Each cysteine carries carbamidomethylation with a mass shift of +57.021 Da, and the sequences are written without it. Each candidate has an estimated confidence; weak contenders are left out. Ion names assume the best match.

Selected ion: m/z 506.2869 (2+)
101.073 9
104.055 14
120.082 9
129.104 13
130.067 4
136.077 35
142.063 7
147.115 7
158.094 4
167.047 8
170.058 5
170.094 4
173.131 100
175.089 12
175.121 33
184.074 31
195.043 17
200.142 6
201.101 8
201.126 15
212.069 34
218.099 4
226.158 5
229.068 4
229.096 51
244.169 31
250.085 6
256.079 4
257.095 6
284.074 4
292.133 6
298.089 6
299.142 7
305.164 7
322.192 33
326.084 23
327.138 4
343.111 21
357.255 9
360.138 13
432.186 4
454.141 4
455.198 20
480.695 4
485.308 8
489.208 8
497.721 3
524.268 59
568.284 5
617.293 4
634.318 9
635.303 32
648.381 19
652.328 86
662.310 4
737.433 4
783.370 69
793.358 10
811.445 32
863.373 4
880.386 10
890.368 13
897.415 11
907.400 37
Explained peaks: 147.12 -> y1; 244.17 -> y2; 357.26 -> y3; 648.38 -> y5; 811.45 -> y6; 201.13 -> b2; 129.10 -> y1-18; 226.16 -> y2-18; 173.13 -> a2; 455.20 -> int(YYQ); 568.28 -> int(LYYQ); 101.07 -> immonium Q; 136.08 -> immonium Y
Leading candidate: SLYYQLPK
Reliability: confident
Mods: none | Molecular formula: C49H74N10O13 | Source protein: Replication initiator protein A (RAK27_18580, A0AAW9K7L9) | Position in protein: 14-21

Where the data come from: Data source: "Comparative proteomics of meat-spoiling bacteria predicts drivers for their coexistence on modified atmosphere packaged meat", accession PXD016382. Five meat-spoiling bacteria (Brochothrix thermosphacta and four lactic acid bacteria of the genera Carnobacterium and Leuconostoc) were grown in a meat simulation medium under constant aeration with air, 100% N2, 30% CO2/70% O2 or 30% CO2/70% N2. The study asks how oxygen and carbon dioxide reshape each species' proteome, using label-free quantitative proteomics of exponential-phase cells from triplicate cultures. Recorded for this sample: material: bacterial cells; medium: meat simulation medium; time: exponential growth phase. Proteins were digested with trypsin. Fragment spectra were generated by HCD and measured on Q Exactive HF-X.